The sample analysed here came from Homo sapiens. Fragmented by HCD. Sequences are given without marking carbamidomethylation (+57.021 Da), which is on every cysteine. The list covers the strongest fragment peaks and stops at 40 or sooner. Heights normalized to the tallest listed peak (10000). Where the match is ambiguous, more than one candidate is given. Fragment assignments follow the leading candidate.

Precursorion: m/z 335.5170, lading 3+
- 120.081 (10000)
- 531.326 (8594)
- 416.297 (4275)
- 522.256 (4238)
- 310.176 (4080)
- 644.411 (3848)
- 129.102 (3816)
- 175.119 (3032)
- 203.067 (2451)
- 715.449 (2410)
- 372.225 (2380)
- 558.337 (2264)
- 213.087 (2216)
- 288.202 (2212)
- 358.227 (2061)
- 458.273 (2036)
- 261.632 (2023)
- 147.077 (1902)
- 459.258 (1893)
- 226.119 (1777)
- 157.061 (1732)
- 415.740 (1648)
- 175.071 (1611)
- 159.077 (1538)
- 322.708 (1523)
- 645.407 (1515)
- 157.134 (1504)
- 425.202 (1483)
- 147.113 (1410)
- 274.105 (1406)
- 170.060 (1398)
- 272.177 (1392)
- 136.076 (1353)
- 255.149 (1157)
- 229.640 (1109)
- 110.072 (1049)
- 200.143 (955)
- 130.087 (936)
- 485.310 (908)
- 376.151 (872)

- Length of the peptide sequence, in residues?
  Length: 9 residues.

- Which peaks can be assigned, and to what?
  m/z 175.119: y1 +R
m/z 288.202: y2 +I
m/z 416.297: y3 +K
m/z 531.326: y4 +D
m/z 644.411: y5 +L
m/z 322.708: y5 2+
m/z 715.449: y6 +A
m/z 358.227: y6 2+
m/z 415.740: y7 2+ +D
m/z 459.258: y8 2+ +S
m/z 175.071: b2 +SS
m/z 200.143: y3-NH3 2+
m/z 157.061: b2-H2O
m/z 147.077: a2
m/z 203.067: internal SD
m/z 274.105: internal SDA

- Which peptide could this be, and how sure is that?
  SSDALDKIR [99%]

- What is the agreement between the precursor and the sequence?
  Theory gives m/z 335.5172; the error is then -0.6 ppm.